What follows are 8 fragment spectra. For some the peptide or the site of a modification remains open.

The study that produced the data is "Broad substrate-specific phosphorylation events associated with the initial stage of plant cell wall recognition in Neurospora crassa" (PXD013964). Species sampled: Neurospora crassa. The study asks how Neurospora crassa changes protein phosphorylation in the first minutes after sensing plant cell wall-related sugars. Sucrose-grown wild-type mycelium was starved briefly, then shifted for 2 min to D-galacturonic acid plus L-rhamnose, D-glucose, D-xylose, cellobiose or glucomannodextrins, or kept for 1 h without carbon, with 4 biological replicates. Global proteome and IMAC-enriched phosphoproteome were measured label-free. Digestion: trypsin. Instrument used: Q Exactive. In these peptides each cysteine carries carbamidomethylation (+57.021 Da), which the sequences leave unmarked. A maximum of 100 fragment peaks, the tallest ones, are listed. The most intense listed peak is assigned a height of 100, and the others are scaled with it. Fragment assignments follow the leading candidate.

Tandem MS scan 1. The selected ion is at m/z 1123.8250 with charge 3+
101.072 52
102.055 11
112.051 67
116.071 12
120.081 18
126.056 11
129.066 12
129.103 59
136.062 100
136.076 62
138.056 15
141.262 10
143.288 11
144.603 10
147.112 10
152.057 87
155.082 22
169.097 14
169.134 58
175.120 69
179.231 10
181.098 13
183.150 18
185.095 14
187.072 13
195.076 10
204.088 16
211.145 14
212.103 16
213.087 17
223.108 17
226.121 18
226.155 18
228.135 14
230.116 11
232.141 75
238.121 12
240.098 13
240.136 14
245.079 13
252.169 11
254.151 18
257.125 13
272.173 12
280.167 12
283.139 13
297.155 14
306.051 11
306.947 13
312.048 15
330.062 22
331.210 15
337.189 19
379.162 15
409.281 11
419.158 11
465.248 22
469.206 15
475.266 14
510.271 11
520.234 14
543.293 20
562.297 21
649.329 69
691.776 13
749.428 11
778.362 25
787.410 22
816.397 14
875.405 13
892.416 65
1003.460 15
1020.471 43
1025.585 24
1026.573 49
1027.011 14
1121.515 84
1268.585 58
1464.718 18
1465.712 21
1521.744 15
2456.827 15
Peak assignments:
175.120  y1 +R
232.141  y2 +G
331.210  y3 +V
475.266  y5 +GS
562.297  y6 +S
649.329  y7 +S
778.362  y8 +E
892.416  y9 +N
1020.471  y10 +Q
1121.515  y11 +T
1268.585  y12 +F
1464.718  y14 +PV
1521.744  y15 +G
187.072  b2 +AD
1003.460  y10-NH3
816.397  y16-H2O²⁺
419.158  b4-H2O
254.151  internal-GPV
283.139  internal-QGP
379.162  internal-SYQ
101.072  imm(Q)
102.055  imm(E)
120.081  imm(F)
136.076  imm(Y)
1465.712  y14 13C
Best hit: ADSYQGS(ph)PTQS(ph)PIVQQGPVFTQNESSGSVGR picked at isotope +1
Posterior probability: 60%
Next best: ADSYQGS(ph)PT(ph)QSPIVQQGPVFTQNESSGSVGR picked at isotope +1, 5%; ADS(ph)YQGSPTQS(ph)PIVQQGPVFTQNESSGSVGR picked at isotope +1, 5%; ADS(ph)YQGS(ph)PTQSPIVQQGPVFTQNESSGSVGR picked at isotope +1, 5%
The doubt is over which residue is modified.

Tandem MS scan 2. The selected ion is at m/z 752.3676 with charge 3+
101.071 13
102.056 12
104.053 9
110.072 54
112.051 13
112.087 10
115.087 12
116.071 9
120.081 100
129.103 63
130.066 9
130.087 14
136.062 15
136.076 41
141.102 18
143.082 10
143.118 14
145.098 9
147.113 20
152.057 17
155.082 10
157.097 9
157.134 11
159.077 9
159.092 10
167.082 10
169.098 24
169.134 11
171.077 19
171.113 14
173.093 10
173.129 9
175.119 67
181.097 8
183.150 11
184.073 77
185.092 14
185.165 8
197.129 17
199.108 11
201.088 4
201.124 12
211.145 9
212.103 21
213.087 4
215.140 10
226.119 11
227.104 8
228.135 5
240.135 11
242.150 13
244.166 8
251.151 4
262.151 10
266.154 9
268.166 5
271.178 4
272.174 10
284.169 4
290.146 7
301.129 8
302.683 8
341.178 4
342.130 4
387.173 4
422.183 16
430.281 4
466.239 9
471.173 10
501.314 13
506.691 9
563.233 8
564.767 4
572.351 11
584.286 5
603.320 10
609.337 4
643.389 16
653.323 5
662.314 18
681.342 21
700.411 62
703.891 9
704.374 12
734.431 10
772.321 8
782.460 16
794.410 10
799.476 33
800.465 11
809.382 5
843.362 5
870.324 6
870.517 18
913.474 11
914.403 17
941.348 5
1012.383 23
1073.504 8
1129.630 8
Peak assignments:
175.119  y1 +R
430.281  y4 +AAL
501.314  y5 +A
572.351  y6 +A
643.389  y7 +A
700.411  y8 +G
799.476  y9 +V
870.517  y10 +A
1129.630  y13 +TSA
301.129  b2 +HY
941.348  b8
471.173  b8²⁺
1012.383  b9 +A
506.691  b9²⁺
563.233  b10²⁺ +I
271.178  y2-NH3
782.460  y9-NH3
772.321  b7-H3PO4
843.362  b8-H3PO4
422.183  b8-H3PO4²⁺
914.403  b9-H3PO4
564.767  b11-H3PO4²⁺
228.135  internal-AVG
242.150  internal-AAV
102.056  imm(E)
110.072  imm(H)
112.087  imm(R-NH3)
136.076  imm(Y)
Best hit: HYT(ph)TASEAAITSAAVGAAAAALR picked at isotope +1
Posterior probability: 35%
Next best: HYTT(ph)ASEAAITSAAVGAAAAALR picked at isotope +1, 30%; HYTTAS(ph)EAAITSAAVGAAAAALR picked at isotope +1, 30%
The doubt is over which residue is modified.

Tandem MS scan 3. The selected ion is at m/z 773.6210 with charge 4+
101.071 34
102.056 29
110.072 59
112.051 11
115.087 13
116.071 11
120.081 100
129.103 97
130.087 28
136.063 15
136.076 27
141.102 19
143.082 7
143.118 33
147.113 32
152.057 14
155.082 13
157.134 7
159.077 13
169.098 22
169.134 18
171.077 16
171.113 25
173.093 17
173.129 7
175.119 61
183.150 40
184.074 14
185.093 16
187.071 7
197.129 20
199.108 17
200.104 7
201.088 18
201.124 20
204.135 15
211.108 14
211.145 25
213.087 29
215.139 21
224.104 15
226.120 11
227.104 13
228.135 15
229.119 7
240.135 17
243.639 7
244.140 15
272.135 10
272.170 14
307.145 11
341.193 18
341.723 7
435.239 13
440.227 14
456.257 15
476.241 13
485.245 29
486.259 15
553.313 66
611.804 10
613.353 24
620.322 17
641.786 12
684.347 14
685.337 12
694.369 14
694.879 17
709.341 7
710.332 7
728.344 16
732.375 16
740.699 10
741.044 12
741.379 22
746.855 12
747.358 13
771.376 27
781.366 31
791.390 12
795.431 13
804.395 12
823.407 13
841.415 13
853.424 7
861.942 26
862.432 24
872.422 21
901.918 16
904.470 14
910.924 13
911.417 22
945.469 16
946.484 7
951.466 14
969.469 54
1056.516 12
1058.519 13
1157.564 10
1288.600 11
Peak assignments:
147.113  y1 +K
204.135  y2 +G
341.193  y3 +H
684.347  y6 +SQQ
771.376  y7 +S
872.422  y8 +T
969.469  y9 +P
485.245  y9²⁺
1056.516  y10 +S
1157.564  y11 +T
272.135  b2 +DR
641.786  b11²⁺
746.855  b13²⁺ +PI
910.924  b17²⁺
129.103  y1-H2O
130.087  y1-NH3
951.466  y9-H2O
476.241  y9-H2O²⁺
747.358  y15-H2O²⁺
791.390  y16-NH3²⁺
440.227  b4-H3PO4
741.379  b14-H3PO4²⁺
781.366  b14-H2O²⁺
861.942  b17-H3PO4²⁺
901.918  b17-H2O²⁺
244.140  a2
101.071  imm(Q)
102.056  imm(E)
110.072  imm(H)
120.081  imm(F)
Best hit: DRS(ph)VGGPETRFPISPSGITSPTSSQQHGK picked at isotope +1
Posterior probability: 85%
Next best: DRSVGGPET(ph)RFPISPSGITSPTSSQQHGK picked at isotope +1, 10%
The doubt is over which residue is modified.
Modifications: phosphorylation on S3 | Monoisotopic mass: 3089.4568 Da

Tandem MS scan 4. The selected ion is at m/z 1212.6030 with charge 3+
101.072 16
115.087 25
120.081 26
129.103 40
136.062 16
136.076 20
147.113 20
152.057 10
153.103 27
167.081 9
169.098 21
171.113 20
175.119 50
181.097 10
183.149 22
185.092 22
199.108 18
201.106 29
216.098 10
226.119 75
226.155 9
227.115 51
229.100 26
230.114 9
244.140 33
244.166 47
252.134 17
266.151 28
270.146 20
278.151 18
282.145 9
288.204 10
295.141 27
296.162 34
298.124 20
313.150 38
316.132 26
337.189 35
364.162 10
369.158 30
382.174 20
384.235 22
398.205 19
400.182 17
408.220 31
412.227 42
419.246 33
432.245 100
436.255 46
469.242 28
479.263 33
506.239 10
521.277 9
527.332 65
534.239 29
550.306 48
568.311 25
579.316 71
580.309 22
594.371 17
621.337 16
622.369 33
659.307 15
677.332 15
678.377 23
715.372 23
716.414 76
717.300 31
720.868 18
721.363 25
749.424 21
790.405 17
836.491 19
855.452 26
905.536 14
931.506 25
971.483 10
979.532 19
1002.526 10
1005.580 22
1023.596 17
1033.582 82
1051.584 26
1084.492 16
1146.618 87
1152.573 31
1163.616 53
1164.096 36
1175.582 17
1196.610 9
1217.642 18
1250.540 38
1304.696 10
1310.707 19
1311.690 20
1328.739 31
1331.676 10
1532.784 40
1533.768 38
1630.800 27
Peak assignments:
147.113  y1 +K
432.245  y4 +PST
579.316  y5 +F
678.377  y6 +V
749.424  y7 +A
1146.618  y12
1217.642  y13 +A
1304.696  y14 +S
1532.784  y16 +PM
244.140  b2 +SR
412.227  b4 +PA
622.369  b6 +PI
836.491  b8 +TI
1051.584  b10 +SQ
129.103  y1-H2O
227.115  b2-NH3
905.536  b9-H2O
1033.582  b10-H2O
1328.739  b13-H3PO4
1002.526  b19-H3PO4²⁺
384.235  a4
594.371  a6
1023.596  a10
230.114  internal-ATG
252.134  internal-PAT-H2O
266.151  internal-PAP
270.146  internal-PAT
295.141  internal-SQP-H2O
298.124  internal-PMS-H2O
313.150  internal-SQP
316.132  internal-PMS
398.205  internal-PATGA
400.182  internal-PQSS
469.242  internal-PATGAA
101.072  imm(Q)
120.081  imm(F)
136.076  imm(Y)
Best hit: SRPAPITISQPPT(ph)PQSSLYPMSAPATGAAVFPSTK picked at isotope +2
Posterior probability: 55%
Next best: SRPAPITIS(ph)QPPTPQSSLYPMSAPATGAAVFPSTK picked at isotope +2, 20%; SRPAPITISQPPTPQSS(ph)LYPMSAPATGAAVFPSTK picked at isotope +2, 5%
The doubt is over which residue is modified.

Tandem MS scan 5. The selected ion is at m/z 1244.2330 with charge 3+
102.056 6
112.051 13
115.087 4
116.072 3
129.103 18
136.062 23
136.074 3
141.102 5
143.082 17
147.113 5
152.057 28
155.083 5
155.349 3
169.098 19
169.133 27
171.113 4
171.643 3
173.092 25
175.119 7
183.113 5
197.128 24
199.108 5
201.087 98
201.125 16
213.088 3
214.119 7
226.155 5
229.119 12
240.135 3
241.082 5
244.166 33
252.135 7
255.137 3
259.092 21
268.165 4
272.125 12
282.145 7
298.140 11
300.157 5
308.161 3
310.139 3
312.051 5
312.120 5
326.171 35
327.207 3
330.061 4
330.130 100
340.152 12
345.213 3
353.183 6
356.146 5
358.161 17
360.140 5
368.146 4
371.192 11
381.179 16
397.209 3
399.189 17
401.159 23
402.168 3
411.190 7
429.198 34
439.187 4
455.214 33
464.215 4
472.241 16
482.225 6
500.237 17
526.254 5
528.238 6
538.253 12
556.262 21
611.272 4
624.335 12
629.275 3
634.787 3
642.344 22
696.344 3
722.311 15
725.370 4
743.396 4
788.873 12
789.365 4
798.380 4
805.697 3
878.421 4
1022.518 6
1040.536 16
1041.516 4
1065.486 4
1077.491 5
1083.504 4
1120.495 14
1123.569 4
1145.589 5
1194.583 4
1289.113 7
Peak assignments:
147.113  y1 +K
244.166  y2 +P
345.213  y3 +T
642.344  y6 +PAE
743.396  y7 +T
472.241  y9²⁺ +AE
1040.536  y10 +P
611.272  y11²⁺ +T(ph)
201.087  b2 +AE
330.130  b3 +E
429.198  b4 +V
500.237  b5 +A
129.103  y1-H2O
226.155  y2-H2O
327.207  y3-H2O
229.119  y4-NH3²⁺
624.335  y6-H2O
1022.518  y10-H2O
1123.569  y11-H3PO4
1065.486  y20-H2O²⁺
1289.113  y25-H3PO4²⁺
312.120  b3-H2O
411.190  b4-H2O
482.225  b5-H2O
173.092  a2
115.087  internal-AA-CO
141.102  internal-AP-CO
143.082  internal-AA
169.098  internal-AP
169.133  internal-PV-CO
171.113  internal-VA
197.128  internal-PV
199.108  internal-TP
240.135  internal-PAA
241.082  internal-EE-H2O
259.092  internal-EE
268.165  internal-VAP
282.145  internal-EVA-H2O
298.140  internal-EPA
300.157  internal-EVA
308.161  internal-PVE-H2O
326.171  internal-PVE
340.152  internal-EEV-H2O
356.146  internal-EEP
358.161  internal-EEV
360.140  internal-EET
371.192  internal-TPAT
397.209  internal-EVAP
399.189  internal-ETPA
455.214  internal-PVEE
556.262  internal-PVEET
102.056  imm(E)
Best hit: AEEVAPVEETPATEEPAAKEEATET(ph)PAETPAETPK picked at isotope +1
Posterior probability: 55%
Next best: AEEVAPVEETPATEEPAAKEEATETPAET(ph)PAETPK picked at isotope +1, 20%; AEEVAPVEETPATEEPAAKEEATETPAETPAET(ph)PK picked at isotope +1, 10%
The doubt is over which residue is modified.

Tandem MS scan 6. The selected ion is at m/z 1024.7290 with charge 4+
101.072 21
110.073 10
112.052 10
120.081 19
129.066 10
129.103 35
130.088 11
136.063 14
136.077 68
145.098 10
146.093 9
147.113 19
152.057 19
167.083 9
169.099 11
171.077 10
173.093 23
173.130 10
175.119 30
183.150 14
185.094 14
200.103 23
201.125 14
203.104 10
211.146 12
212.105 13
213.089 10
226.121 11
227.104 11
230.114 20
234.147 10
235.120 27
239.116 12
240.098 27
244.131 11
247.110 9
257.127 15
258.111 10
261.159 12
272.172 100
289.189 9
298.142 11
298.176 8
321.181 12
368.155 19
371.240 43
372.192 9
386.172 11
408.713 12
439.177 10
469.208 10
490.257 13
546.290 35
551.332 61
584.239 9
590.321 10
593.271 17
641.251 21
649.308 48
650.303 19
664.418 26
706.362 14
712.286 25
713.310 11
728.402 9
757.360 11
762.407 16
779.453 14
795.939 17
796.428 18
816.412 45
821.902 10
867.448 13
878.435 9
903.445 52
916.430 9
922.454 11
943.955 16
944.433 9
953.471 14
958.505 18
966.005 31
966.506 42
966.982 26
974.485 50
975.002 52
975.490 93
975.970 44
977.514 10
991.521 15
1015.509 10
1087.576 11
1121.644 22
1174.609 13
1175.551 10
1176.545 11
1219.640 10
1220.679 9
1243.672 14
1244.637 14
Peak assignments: no assignments
Best hit: not identified

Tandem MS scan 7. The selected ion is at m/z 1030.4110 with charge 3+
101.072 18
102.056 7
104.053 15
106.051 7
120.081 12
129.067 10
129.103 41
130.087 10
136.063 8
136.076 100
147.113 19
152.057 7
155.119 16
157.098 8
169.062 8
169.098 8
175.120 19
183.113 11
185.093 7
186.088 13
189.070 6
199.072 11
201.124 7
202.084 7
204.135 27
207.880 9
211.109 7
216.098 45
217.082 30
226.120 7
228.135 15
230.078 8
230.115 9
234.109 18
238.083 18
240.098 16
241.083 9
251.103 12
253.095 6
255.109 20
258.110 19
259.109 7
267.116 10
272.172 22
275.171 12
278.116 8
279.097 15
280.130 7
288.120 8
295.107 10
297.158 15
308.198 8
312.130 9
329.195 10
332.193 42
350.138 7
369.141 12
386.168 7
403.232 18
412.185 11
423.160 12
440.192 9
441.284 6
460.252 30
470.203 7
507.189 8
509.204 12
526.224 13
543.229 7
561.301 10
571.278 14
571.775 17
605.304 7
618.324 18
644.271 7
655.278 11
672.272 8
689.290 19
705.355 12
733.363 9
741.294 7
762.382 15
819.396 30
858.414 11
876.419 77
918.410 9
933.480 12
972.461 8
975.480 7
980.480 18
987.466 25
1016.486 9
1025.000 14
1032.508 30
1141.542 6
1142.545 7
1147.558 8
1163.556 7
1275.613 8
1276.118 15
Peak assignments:
147.113  y1 +K
204.135  y2 +G
275.171  y3 +A
332.193  y4 +G
403.232  y5 +A
460.252  y6 +G
561.301  y7 +T
618.324  y8 +G
705.355  y9 +S
762.382  y10 +G
819.396  y11 +G
876.419  y12 +G
975.480  y13 +V
1032.508  y14 +G
1163.556  y15 +M
129.103  y1-H2O
130.087  y1-NH3
858.414  y12-H2O
183.113  b2-H3PO4
297.158  b3-H3PO4
412.185  b4-H3PO4
526.224  b5-H3PO4
689.290  b6-H3PO4
253.095  a2
186.088  internal-GAG
202.084  internal-GGS
216.098  internal-GTG
230.115  internal-TGA
350.138  internal-AYD
104.053  imm(M)
136.076  imm(Y)
Best hit: S(ph)INDNYSYNSSSAYDYMGVGGGSGTGAGAGK picked at isotope +2
Posterior probability: 45%
Next best: SINDNYSYN(deam)S(ph)SSAYDYMGVGGGSGTGAGAGK picked at isotope +1, 30%; SINDNYS(ph)YNSSSAYDYMGVGGGSGTGAGAGK picked at isotope +2, 5%; SINDNYSYNS(ph)SSAYDYMGVGGGSGTGAGAGK picked at isotope +2, 5%

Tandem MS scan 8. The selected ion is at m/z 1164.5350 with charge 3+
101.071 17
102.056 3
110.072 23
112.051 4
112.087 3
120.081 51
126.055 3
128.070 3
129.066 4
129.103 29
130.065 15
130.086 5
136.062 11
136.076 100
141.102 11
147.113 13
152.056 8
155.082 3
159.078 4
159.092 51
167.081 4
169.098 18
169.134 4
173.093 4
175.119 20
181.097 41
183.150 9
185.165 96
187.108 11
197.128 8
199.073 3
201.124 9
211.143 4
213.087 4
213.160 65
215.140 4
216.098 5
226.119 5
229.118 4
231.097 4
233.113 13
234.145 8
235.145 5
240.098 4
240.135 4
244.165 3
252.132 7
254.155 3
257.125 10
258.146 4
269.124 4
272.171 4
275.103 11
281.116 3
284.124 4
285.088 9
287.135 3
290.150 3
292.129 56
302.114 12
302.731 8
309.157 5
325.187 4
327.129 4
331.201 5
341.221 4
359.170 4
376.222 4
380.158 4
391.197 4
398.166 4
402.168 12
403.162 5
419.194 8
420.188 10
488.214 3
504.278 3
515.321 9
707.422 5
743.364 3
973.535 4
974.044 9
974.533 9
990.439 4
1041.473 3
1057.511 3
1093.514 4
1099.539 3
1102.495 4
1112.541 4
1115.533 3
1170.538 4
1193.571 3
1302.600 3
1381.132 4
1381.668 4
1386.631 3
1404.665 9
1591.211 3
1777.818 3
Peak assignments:
233.113  y2 +DV
419.194  y3 +W
1404.665  y11
1386.631  y23²⁺
213.160  b2 +IV
376.222  b3 +Y
504.278  b4 +Q
1381.132  y24-H3PO4²⁺
185.165  a2
269.124  internal-QSA-H2O
287.135  internal-QSA
290.150  internal-AFA
391.197  internal-VYQ
420.188  internal-YQQ
101.071  imm(Q)
102.056  imm(E)
112.087  imm(R-NH3)
120.081  imm(F)
136.076  imm(Y)
159.092  imm(W)
Best hit: IVYQQSAFAALS(ph)PKEEEDERELVETEWDV picked at isotope +1
Posterior probability: 65%
Next best: n/a